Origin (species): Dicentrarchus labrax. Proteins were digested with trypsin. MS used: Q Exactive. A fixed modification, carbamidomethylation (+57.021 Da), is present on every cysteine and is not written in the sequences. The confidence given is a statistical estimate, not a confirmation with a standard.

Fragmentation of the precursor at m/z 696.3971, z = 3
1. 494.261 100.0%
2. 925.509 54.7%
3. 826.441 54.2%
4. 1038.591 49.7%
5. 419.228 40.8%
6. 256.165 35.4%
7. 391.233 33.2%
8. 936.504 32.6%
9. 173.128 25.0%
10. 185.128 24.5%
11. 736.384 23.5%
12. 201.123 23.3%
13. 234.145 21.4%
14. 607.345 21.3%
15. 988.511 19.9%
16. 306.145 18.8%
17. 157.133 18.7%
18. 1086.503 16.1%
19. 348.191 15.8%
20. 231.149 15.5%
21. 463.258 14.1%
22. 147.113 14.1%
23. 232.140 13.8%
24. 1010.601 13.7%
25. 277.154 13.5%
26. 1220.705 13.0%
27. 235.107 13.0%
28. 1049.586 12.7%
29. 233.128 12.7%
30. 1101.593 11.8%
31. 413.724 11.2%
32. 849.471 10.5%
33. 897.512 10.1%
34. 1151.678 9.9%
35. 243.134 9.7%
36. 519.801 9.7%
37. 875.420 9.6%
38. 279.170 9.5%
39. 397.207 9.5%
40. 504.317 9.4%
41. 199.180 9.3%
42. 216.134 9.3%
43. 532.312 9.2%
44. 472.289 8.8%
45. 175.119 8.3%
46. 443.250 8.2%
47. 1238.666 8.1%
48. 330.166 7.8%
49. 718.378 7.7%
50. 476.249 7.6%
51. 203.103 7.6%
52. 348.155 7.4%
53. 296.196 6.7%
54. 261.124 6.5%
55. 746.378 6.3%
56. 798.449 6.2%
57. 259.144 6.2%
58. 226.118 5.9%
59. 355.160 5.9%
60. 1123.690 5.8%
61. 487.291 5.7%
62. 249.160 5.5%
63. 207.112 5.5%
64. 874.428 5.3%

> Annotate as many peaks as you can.
147.11 [y1] | 173.13 [LS-CO internal] | 201.12 [LS internal] | 203.10 [b2] | 216.13 [y2-H2O] | 226.12 [PQ internal] | 233.13 [PY-CO internal] | 234.15 [y2] | 243.13 [IE internal] | 261.12 [PY internal] | 330.17 [SIE internal] | 348.16 [PYS internal] | 355.16 [PQE internal] | 397.21 [y3] | 413.72 [b7++] | 443.25 [LSIE internal] | 463.26 [b8++] | 472.29 [b4] | 476.25 [y4-H2O] | 494.26 [y4] | 519.80 [b9++] | 607.35 [y5] | 718.38 [y6-H2O] | 736.38 [y6] | 798.45 [a7] | 826.44 [b7] | 849.47 [y7] | 897.51 [a8] | 925.51 [b8] | 936.50 [y8] | 1010.60 [a9] | 1038.59 [b9] | 1049.59 [y9] | 1123.69 [a10] | 1151.68 [b10] | 1220.71 [b11-H2O]

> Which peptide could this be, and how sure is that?
TTLRPQEVLLSIEIPYSK
Match confidence: almost certain, 99%